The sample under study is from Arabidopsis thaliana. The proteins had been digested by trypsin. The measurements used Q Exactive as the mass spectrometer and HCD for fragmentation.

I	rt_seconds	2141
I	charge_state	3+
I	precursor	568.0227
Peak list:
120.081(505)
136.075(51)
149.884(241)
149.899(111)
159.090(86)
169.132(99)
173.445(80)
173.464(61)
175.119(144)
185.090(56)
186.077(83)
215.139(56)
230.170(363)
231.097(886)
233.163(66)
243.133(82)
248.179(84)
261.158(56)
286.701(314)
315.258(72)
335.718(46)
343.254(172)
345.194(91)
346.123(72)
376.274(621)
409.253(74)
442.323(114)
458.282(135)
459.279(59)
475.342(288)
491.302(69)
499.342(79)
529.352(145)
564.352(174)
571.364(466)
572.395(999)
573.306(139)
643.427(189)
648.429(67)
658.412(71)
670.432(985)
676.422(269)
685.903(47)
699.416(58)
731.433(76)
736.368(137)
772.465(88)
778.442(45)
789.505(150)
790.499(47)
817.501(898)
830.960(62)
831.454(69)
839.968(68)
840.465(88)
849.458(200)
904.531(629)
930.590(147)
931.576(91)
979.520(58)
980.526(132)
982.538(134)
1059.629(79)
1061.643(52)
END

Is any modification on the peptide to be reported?
Yes; a TMT 6/10/11-plex tag on the N-terminus and a TMT 6/10/11-plex tag on K11.

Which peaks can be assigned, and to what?
120.08 imm(F) | 215.14 internal-LE-28 | 230.17 cleaved tag | 233.16 internal-FL-28 | 243.13 internal-LE | 261.16 internal-FL | 286.70 y3^2 | 345.19 b1 | 376.27 y1 | 458.28 b2 | 475.34 y2 | 571.36 b3 | 572.40 y3 | 643.43 y4 | 670.43 b4 | 772.47 y5 | 789.51 a5 | 817.50 b5 | 930.59 b6 | 1059.63 b7

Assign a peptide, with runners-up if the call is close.
  [TMT6plex]-DLIVFLEAPVK[TMT6plex] 0.99